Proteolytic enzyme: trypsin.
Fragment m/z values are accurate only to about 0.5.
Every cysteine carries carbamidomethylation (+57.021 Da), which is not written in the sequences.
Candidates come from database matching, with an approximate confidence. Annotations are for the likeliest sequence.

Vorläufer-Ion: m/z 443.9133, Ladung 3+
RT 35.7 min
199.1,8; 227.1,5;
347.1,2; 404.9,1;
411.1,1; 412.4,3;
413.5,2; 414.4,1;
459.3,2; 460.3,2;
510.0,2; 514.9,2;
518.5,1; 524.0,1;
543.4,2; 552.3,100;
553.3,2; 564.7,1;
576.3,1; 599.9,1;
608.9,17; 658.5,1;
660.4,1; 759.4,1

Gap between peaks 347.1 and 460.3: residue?
The interval measures 113.2 and matches leucine or isoleucine (L/I), residue mass 113.1.

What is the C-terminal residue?
Lysine (K)

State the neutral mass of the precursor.
Take the m/z, subtract 1.00728, multiply what remains by 3, and you get 1328.718 Da.

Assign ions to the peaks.
552.3  y10(2+)
608.9  y11(2+)
199.1  a2
227.1  b2
460.3  y4
347.1  y3
459.3  y8(2+)

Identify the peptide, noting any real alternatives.
1. LLGEKEAELAEK (secure, 99%)

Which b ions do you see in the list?
b2.